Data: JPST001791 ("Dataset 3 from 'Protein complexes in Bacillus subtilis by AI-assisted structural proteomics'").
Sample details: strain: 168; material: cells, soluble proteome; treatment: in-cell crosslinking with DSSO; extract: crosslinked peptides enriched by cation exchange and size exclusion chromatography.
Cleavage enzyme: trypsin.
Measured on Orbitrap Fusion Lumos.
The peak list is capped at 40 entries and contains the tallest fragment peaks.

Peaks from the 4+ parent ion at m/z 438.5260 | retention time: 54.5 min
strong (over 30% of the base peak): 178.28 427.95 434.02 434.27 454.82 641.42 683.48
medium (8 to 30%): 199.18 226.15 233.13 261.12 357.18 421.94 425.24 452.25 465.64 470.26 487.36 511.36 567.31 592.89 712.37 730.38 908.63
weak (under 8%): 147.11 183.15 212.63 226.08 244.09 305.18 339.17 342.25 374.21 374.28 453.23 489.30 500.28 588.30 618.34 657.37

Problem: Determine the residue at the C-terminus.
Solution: K (lysine).

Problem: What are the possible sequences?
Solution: QDLIPYLPKPVLVKK (99%)

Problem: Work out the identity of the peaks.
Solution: 147.11 -> y1; 226.08 -> b2-H2O; 226.15 -> internal-PK; 233.13 -> internal-PY-CO; 244.09 -> b2; 261.12 -> internal-PY; 339.17 -> b3-H2O; 342.25 -> y6++; 357.18 -> b3; 374.21 -> internal-IPY; 374.28 -> y3; 427.95 -> y11+++; 434.02 -> parent-H2O++++; 434.27 -> parent-H2O++++ iso1; 452.25 -> b4-H2O; 453.23 -> b4-NH3; 454.82 -> y8++; 465.64 -> y12+++; 470.26 -> b4; 487.36 -> y4; 511.36 -> y9++; 567.31 -> b5; 592.89 -> y10++; 641.42 -> y11++; 683.48 -> y6; 712.37 -> b6-H2O; 730.38 -> b6; 908.63 -> y8

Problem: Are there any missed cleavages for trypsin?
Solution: 1 (after K14).

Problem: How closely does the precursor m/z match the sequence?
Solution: We calculate m/z 438.5262, so the error is -0.4 ppm.